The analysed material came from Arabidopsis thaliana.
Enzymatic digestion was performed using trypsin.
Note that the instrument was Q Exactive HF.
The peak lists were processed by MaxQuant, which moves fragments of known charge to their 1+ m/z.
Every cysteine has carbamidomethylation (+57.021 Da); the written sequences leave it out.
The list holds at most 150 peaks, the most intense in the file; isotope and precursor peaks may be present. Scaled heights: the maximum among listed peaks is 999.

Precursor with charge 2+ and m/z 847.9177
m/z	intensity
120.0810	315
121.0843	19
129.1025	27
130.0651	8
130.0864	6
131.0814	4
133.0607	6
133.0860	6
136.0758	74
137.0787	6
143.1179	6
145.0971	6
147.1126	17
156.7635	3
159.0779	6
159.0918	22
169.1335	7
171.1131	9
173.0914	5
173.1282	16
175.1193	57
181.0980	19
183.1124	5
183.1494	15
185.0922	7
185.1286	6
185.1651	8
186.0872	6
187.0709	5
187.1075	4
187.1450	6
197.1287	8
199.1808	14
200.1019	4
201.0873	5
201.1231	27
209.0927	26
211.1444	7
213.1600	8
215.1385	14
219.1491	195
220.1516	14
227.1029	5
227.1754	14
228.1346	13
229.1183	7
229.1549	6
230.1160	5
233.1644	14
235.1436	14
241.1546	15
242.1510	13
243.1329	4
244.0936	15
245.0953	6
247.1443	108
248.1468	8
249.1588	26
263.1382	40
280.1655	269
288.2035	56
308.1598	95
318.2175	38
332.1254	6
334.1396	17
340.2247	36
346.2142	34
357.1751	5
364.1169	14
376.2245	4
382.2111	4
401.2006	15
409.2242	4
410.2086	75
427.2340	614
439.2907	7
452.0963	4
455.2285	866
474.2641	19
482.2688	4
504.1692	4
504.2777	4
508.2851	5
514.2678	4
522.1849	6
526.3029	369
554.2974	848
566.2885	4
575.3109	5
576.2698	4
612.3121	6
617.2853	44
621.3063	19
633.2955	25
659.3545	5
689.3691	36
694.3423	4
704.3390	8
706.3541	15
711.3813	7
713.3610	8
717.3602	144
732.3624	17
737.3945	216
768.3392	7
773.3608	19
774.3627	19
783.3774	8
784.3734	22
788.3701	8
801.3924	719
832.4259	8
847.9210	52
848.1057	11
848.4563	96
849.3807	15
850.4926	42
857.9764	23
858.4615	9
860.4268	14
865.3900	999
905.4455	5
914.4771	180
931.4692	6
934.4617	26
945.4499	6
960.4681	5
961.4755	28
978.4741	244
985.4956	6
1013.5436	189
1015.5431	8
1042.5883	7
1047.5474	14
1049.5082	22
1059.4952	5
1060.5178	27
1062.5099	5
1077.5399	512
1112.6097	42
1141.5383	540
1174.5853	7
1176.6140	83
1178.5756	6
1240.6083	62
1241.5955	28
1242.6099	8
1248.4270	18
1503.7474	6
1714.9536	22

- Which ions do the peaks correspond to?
  175.1193 y1+ +R, 288.2035 y2+ +L, 474.2641 y4+ +GE, 621.3063 y5+ +M[+15.9949], 768.3392 y6+ +M[+15.9949], 865.3900 y7+ +P, 978.4741 y8+ +I, 1141.5383 y9+ +Y, 1240.6083 y10+ +V, 694.3423 y11++ +F, 209.0927 b2+ +[-17.0265]-QP, 308.1598 b3+ +V, 455.2285 b4+ +F, 554.2974 b5+ +V, 717.3602 b6+ +Y, 704.3390 y6-CH4SO+, 801.3924 y7-CH4SO+, 914.4771 y8-CH4SO+, 960.4681 y8-H2O+, 1077.5399 y9-CH4SO+, 1176.6140 y10-CH4SO+, 181.0980 a2+, 280.1655 a3+, 427.2340 a4+, 526.3029 a5+, 689.3691 a6+, 847.9210 precursor++, 159.0779 internal-GE-CO, 169.1335 internal-PV-CO, 183.1494 internal-IP-CO, 187.0709 internal-GE, 197.1287 internal-PV, 211.1444 internal-IP, 215.1385 internal-EL-CO, 219.1491 internal-VF-CO, 235.1436 internal-VY-CO, 243.1329 internal-EL, 245.0953 internal-PM[+15.9949], 247.1443 internal-VF, 263.1382 internal-VY, 346.2142 internal-VFV, 376.2245 internal-VYI, 410.2086 internal-FVY, 120.0810 Imm-F, 136.0758 Imm-Y, 121.0843 Imm-F isotope, 137.0787 Imm-Y isotope, 220.1516 internal-VF-CO isotope, 248.1468 internal-VF isotope

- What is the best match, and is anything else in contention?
  [-17.0265]-QPVFVYIPM[+15.9949]M[+15.9949]GELR
How sure: 99%

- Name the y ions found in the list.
  y1, y2, y4, y5, y6, y7, y8, y9, y10 and y11.

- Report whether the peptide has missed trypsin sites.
  Missed cleavages: none.

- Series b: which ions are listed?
  b2, b3, b4, b5 and b6.

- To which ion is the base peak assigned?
  It is y7+ at m/z 865.3900: the last 7 residues (PMMGELR), charge 1+.